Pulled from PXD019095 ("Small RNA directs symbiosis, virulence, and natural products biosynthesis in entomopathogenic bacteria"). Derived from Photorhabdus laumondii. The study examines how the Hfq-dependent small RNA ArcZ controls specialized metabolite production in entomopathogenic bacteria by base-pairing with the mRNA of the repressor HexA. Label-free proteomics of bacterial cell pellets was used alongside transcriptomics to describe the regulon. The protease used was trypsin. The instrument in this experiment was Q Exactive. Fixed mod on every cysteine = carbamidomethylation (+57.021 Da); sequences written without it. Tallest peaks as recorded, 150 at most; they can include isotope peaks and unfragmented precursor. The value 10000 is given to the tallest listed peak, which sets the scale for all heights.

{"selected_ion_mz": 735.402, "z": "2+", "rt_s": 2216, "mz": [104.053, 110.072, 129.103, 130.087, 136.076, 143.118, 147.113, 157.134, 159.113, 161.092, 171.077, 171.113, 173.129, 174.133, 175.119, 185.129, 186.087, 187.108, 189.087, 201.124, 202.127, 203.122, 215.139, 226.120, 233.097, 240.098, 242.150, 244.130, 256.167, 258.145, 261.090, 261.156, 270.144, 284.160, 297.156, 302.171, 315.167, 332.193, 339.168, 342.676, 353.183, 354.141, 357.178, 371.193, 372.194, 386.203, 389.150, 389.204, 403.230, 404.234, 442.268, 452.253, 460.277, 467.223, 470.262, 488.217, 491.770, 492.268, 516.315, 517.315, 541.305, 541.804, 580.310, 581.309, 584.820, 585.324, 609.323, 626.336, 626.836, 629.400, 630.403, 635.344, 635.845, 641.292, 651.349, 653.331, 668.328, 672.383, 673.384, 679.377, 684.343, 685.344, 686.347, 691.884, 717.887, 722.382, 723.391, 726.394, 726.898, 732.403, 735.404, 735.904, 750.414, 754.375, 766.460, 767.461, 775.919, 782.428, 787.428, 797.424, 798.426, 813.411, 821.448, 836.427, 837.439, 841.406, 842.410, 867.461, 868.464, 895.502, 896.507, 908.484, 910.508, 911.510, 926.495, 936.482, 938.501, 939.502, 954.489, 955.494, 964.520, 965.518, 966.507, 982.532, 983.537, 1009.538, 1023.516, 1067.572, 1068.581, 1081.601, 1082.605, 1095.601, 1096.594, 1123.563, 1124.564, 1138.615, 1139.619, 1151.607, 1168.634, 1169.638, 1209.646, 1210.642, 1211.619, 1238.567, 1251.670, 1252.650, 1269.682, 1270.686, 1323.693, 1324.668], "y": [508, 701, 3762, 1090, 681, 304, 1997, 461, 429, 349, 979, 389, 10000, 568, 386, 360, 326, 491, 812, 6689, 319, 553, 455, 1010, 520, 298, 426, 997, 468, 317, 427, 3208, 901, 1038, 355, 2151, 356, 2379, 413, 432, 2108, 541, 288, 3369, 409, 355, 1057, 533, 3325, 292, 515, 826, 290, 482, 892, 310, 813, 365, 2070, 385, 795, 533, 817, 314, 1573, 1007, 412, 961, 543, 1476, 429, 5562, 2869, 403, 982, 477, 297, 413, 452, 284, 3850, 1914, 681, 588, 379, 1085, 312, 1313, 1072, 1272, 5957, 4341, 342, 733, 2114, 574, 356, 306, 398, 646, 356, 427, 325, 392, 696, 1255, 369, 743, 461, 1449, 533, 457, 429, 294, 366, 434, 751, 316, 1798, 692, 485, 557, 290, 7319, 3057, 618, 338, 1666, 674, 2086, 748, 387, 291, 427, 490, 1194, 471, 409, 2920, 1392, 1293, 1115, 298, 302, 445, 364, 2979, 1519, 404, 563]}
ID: SLTSVSEHLLAANK
Probability: 0.99
Next best: none close
Modified residues: none
Elemental formula: C63H108N18O22
Theoretical neutral mass: 1468.7886 Da
Share of listed intensity explained: 76%
Species: Photorhabdus laumondii
Precursor neutral mass: 1468.789 Da
Order taken from the database: none
Annotation:
| m/z | ion |
|---|---|
| 147.113 | y1 |
| 261.156 | y2 |
| 332.193 | y3 |
| 403.230 | y4 |
| 516.315 | y5 |
| 629.400 | y6 |
| 766.460 | y7 |
| 895.502 | y8 |
| 982.532 | y9 |
| 491.770 | y9++ |
| 1081.601 | y10 |
| 541.305 | y10++ |
| 1168.634 | y11 |
| 584.820 | y11++ |
| 1269.682 | y12 |
| 635.344 | y12++ |
| 691.884 | y13++ |
| 201.124 | b2 |
| 302.171 | b3 |
| 389.204 | b4 |
| 841.406 | b8 |
| 954.489 | b9 |
| 1067.572 | b10 |
| 1138.615 | b11 |
| 1209.646 | b12 |
| 1323.693 | b13 |
| 129.103 | y1-H2O |
| 130.087 | y1-NH3 |
| 244.130 | y2-NH3 |
| 315.167 | y3-NH3 |
| 386.203 | y4-NH3 |
| 964.520 | y9-H2O |
| 1151.607 | y11-NH3 |
| 1251.670 | y12-H2O |
| 1252.650 | y12-NH3 |
| 626.336 | y12-H2O++ |
| 284.160 | b3-H2O |
| 371.193 | b4-H2O |
| 470.262 | b5-H2O |
| 936.482 | b9-H2O |
| 173.129 | a2 |
| 813.411 | a8 |
| 926.495 | a9 |
| 726.394 | precursor-H2O++ |
| 735.404 | precursor++ |
| 157.134 | internal-LA-CO |
| 159.113 | internal-SV-CO |
| 161.092 | internal-TS-CO |
| 171.077 | internal-TS-H2O |
| 185.129 | internal-LA |
| 186.087 | internal-AN |
| 187.108 | internal-SV |
| 189.087 | internal-TS |
| 215.139 | internal-LT |
| 256.167 | internal-LAA |
| 354.141 | internal-SEH |
| 467.223 | internal-SEHL |
| 110.072 | imm H |
| 174.133 | a2 isotope |
| 202.127 | b2 isotope |
| 372.194 | b4-H2O isotope |
| 404.234 | y4 isotope |
| 492.268 | y9++ isotope |
| 517.315 | y5 isotope |
| 541.804 | y10++ isotope |
| 585.324 | y11++ isotope |
| 626.836 | y12-H2O++ isotope |
| 630.403 | y6 isotope |
| 635.845 | y12++ isotope |
| 726.898 | precursor-H2O++ isotope |
| 735.904 | precursor++ isotope |
| 767.461 | y7 isotope |
| 842.410 | b8 isotope |
| 896.507 | y8 isotope |
| 955.494 | b9 isotope |
| 965.518 | y9-H2O isotope |
| 966.507 | y9-H2O 2nd isotope |
| 983.537 | y9 isotope |
| 1068.581 | b10 isotope |
| 1082.605 | y10 isotope |
| 1139.619 | b11 isotope |
| 1169.638 | y11 isotope |
| 1210.642 | b12 isotope |
| 1270.686 | y12 isotope |